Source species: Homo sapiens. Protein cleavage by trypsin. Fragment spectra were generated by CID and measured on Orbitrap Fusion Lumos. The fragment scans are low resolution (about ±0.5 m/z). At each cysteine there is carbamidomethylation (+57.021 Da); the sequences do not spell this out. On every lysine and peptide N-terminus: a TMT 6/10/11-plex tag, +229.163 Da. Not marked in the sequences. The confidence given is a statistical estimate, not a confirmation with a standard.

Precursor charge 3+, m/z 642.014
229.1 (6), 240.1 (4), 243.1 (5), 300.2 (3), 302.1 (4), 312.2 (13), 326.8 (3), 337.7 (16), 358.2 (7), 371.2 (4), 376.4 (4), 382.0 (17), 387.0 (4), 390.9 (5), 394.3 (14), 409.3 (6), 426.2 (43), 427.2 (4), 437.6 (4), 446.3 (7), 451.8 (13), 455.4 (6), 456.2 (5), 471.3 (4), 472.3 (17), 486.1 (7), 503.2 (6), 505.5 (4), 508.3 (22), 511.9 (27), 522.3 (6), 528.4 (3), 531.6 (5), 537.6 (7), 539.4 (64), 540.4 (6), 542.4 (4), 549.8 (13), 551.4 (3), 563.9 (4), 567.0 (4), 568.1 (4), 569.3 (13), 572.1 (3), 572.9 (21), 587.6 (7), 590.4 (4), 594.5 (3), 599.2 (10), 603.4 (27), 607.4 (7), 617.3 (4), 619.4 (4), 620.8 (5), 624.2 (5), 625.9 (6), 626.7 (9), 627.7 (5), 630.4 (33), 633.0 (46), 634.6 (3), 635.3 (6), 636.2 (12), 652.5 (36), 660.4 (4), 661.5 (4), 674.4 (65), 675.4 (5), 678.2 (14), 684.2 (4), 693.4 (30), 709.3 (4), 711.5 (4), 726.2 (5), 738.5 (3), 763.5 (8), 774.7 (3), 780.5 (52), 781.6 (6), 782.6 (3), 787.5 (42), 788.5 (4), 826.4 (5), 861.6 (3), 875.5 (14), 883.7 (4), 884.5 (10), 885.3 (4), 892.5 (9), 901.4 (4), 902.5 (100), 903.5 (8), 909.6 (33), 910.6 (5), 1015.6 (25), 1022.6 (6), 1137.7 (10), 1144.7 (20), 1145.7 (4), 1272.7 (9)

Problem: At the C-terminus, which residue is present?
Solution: R = arginine.

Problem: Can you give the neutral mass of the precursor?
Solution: 1923.020 Da, obtained as 3 × (m/z − 1.00728).

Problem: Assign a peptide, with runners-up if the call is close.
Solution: NQMALDLEQLLNHR
Certainty: 0.99

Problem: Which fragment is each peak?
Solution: 312.2 [y2]; 426.2 [y3]; 539.4 [y4]; 652.5 [y5]; 780.5 [y6]; 909.6 [y7]; 1022.6 [y8]; 511.9 [y8++]; 1137.7 [y9]; 569.3 [y9++]; 625.9 [y10++]; 472.3 [b2]; 603.4 [b3]; 674.4 [b4]; 337.7 [b4++]; 787.5 [b5]; 394.3 [b5++]; 902.5 [b6]; 451.8 [b6++]; 1015.6 [b7]; 508.3 [b7++]; 1144.7 [b8]; 572.9 [b8++]; 1272.7 [b9]; 693.4 [b10++]; 875.5 [b13++]; 409.3 [y3-NH3]; 763.5 [y6-NH3]; 892.5 [y7-NH3]; 884.5 [b6-H2O]; 636.2 [prec-H2O+++]; 427.2 [y3 isotope]; 540.4 [y4 isotope]; 675.4 [b4 isotope]; 781.6 [y6 isotope]; 788.5 [b5 isotope]; 885.3 [b6-H2O isotope]; 903.5 [b6 isotope]; 910.6 [y7 isotope]; 1145.7 [b8 isotope]